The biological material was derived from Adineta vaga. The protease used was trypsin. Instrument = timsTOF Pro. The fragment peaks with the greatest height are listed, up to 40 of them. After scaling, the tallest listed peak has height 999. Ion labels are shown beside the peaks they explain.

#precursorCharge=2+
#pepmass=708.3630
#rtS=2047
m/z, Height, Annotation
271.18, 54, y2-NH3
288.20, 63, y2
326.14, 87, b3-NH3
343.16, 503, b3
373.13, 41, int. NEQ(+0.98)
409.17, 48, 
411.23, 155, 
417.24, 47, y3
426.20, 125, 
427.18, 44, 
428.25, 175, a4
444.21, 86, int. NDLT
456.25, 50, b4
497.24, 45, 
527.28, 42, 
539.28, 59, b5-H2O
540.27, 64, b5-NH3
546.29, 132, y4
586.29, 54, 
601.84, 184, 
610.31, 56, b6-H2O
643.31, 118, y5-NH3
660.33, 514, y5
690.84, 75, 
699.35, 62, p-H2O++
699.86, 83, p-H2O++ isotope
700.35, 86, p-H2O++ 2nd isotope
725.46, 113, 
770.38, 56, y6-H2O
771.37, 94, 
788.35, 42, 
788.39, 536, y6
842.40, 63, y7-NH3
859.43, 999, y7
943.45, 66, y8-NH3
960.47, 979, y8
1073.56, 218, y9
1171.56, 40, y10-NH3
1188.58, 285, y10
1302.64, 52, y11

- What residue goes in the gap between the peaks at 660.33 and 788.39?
  The spacing of 128.06 matches glutamine (Q), whose residue mass is 128.06.

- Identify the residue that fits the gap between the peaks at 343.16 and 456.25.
  Between the peaks lies a gap of 113.09, matching leucine or isoleucine (L/I), for which the residue mass is 113.08.

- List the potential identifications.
  LNDLTAQNEQ(+0.98)LR [99%]

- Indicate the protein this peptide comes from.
  Nucleoprotein TPR (XAT740_LOCUS21007, A0A814SYC3, Adineta ricciae), residues 485 to 496 (other genes whose proteins hold it: 2).

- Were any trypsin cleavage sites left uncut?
  No missed cleavages.

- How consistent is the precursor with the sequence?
  Using the theoretical m/z of 708.3599, one obtains an error of +4.4 ppm.